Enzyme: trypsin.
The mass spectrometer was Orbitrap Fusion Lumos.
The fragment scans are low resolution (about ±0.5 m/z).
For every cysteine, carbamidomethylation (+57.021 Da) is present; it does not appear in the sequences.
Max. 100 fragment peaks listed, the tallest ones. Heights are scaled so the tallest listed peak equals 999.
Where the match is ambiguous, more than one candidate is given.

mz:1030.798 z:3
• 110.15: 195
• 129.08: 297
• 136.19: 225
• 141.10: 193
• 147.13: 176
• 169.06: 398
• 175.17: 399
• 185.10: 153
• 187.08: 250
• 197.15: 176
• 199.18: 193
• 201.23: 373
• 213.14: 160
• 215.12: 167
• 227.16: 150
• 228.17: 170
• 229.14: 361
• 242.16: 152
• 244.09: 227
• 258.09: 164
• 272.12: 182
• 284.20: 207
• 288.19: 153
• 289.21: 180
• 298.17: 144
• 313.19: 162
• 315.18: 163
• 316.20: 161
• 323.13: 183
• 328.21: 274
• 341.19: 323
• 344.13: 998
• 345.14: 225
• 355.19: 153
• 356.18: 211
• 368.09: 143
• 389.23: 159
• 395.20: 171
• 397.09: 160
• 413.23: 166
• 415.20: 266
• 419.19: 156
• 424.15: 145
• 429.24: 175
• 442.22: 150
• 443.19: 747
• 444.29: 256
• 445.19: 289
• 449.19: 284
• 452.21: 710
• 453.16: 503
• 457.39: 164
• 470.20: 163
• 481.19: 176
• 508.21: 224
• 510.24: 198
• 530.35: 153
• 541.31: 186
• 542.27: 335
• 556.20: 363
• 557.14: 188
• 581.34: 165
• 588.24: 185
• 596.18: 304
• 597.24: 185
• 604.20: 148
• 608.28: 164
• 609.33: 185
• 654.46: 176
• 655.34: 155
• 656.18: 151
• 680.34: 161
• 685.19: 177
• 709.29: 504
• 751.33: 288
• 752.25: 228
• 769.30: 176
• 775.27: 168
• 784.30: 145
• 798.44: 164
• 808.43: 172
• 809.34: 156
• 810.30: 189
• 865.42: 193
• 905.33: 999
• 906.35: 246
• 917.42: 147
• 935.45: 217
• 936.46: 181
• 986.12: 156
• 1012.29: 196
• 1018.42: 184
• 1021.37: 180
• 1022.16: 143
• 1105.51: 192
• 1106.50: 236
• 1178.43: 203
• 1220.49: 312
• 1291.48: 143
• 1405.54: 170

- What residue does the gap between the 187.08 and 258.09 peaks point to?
  Delta = 71.01; match: alanine (A) (residue mass 71.04).

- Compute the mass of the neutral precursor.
  The neutral mass is 3089.372 Da, from (m/z − 1.00728) × 3.

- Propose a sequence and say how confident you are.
  ADASYSNTPGTVCAVMTADCLPVLFCNR
Posterior probability: 99%

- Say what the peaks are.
  imm. Y = 136.19, b2-H2O = 169.06, y1 = 175.17, b2 = 187.08, b3 = 258.09, y2-NH3 = 272.12, y2 = 289.21, y5^2 or b7^2 = 355.19, y3 = 449.19, b5 = 508.21, y4 = 596.18, y5 or b7 = 709.29, y6 = 808.43, b8 = 810.30, y7 = 905.33, y7 isotope = 906.35, y8 = 1018.42, y9 = 1178.43

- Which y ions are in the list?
  y1, y2, y3, y4, y6, y7, y8 and y9.

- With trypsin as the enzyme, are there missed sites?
  Zero missed sites.

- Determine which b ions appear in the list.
  b2, b3, b5 and b8.

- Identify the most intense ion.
  m/z 905.33 is due to y7, that is, the last 7 residues (PVLFCNR), charge 1+.